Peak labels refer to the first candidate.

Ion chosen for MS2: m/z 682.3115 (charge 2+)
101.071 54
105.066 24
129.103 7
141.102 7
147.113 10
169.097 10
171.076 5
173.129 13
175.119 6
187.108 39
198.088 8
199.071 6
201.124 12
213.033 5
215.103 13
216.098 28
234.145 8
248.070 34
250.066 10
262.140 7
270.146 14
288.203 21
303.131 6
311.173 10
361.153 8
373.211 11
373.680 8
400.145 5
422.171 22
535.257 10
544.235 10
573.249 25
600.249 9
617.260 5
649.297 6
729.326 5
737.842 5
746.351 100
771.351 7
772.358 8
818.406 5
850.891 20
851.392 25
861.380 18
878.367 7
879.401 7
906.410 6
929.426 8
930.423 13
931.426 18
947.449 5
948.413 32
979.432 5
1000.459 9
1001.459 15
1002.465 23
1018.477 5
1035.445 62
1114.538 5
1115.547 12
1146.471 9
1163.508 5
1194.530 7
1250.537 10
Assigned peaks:
| m/z | ion |
|---|---|
| 147.113 | y1 |
| 262.140 | y2 |
| 422.171 | y3 |
| 535.257 | y4 |
| 649.297 | y5 |
| 746.351 | y6 |
| 373.680 | y6++ |
| 861.380 | y7 |
| 948.413 | y8 |
| 1035.445 | y9 |
| 1163.508 | y10 |
| 1250.537 | y11 |
| 201.124 | b2 |
| 129.103 | y1-H2O |
| 729.326 | y6-NH3 |
| 1146.471 | y10-NH3 |
| 573.249 | y10-H2O++ |
| 617.260 | y11-NH3++ |
| 311.173 | b3-H2O |
| 173.129 | a2 |
| 303.131 | internal-SQS |
| 600.249 | internal-PNLC[Carbamidomethyl]D |
| 101.071 | imm. Q |
First choice: LSQSSDPNLC[Carbamidomethyl]DK
Confidence in the match: 99%
Runners-up: none
Modifications: carbamidomethylation on C10 | Error: -0.1 ppm | Bond coverage: 11 of 11 | Organism: Gallus gallus | Observed mass: 1362.608 Da | Order taken from the database: none

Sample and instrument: Sample conditions: organism: Gallus gallus; fraction: high-pH fraction 7. Digestion was done with trypsin. The fragmentation method was HCD, and the measurements were made on Q Exactive.